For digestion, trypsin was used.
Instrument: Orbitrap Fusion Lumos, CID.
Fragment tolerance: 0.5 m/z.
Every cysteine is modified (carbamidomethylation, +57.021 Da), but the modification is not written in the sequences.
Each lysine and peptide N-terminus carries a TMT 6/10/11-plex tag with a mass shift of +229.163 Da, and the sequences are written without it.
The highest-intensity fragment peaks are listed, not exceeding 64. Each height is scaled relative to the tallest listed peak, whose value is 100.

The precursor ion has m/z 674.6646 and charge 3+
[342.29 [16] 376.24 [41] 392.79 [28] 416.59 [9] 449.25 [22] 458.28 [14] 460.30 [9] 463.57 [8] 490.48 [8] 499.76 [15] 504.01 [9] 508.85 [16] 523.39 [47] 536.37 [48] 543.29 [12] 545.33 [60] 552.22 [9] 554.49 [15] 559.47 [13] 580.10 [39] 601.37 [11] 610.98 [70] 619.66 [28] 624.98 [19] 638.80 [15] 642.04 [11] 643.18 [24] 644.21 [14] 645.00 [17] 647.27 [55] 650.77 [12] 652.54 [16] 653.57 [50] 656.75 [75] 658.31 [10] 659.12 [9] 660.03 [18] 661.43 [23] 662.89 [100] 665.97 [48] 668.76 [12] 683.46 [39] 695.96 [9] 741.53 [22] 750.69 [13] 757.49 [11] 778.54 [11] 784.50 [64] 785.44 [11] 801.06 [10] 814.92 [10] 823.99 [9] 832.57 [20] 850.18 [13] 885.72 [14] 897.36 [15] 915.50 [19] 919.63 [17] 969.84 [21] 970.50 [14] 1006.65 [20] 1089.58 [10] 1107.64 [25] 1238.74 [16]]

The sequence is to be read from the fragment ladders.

With m/z 674.6646 and charge 3+, the precursor has a neutral mass of 2020.972 Da.

y series from the C-terminal end, starting value H2O + H+ (19.018):
y1 376.24: +357.22 = K(+229.16)
y2 523.39: +147.15 = possibly F, or M(+15.99)
y3 683.46: +160.07 = C(+57.02)
y4 784.50: +101.04 = T
y5 915.50: +131.00 = M
Beyond the last y ion, up to the whole peptide (MH+): 1106.48 = an open gap

Beginning at a proton (1.007), read the b ions from the N-terminus:
b? 559.47: +558.46 = an open gap
b? 832.57: +273.10 = tentatively C(+57.02) + L/I, or S + W, order unknown
b? 919.63: +87.06 = S
b? 1006.65: +87.02 = S
b? 1107.64: +100.99 = T
b? 1238.74: +131.10 = M

Putting the steps together: [gap 558.46][gap 273.10]SSTMTC[gap 147.15]K. This is not a full sequence.

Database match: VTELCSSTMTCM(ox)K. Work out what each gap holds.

Gap 558.46 -> (tmt)-VTE (558.322)
Gap 273.10 -> LC(cam) (273.115)
Gap 147.15 -> M(ox) (147.035)
The whole peptide comes to 2020.971 Da, against 2020.972 measured.

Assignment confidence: 99%
Fragment ions:
342.29,y3^2+
376.24,y1
392.79,y4^2+
458.28,y5^2+
460.30,b6^2+
504.01,b7^2+
508.85,y6^2+
523.39,y2
545.33,b8-H2O^2+
554.49,b8^2+
559.47,b3
610.98,b9-H2O^2+
661.43,b10-H2O^2+
668.76,prec-H2O^3+
683.46,y3
741.53,b11-H2O^2+
750.69,b11^2+
784.50,y4
785.44,y4 M+1
814.92,b12-H2O^2+
823.99,b12^2+
832.57,b5
915.50,y5
919.63,b6
1006.65,b7
1089.58,b8-H2O
1107.64,b8
1238.74,b9